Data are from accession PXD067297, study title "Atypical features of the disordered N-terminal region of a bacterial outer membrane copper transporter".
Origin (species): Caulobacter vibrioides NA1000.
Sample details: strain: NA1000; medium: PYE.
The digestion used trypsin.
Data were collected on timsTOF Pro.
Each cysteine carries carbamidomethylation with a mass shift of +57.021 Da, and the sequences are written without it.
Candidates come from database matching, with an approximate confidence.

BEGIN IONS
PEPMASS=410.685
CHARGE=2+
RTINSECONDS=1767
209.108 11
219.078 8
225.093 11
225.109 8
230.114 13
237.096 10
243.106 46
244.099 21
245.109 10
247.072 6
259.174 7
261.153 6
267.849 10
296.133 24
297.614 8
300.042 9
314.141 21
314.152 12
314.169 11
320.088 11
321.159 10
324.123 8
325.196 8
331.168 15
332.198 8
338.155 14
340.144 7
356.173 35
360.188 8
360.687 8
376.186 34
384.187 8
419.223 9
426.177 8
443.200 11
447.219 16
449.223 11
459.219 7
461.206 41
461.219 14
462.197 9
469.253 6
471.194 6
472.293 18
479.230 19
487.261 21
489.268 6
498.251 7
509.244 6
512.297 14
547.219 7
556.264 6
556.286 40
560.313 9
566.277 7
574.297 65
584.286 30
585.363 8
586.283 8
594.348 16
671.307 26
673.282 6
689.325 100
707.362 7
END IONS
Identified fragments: y2 +HS (243.106), y3 +A (314.141), y4 +F (461.219), y5 +I (574.297), y6 +D (689.325), b2 +MD (247.072), y2-18 (225.093), y3-18 (296.133), y4-18 (443.200), y5-18 (556.286), y6-18 (671.307), a2 (219.078), internal DIF (376.186), internal DIFA (447.219), internal IFAH (469.253)
Sequence: MDIFAHS
Certainty: very high, 99%
Mods: none | Bonds covered: 5 of 6 | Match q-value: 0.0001 | Specificity: one end was not made by the enzyme | Order taken from the database: H6-S7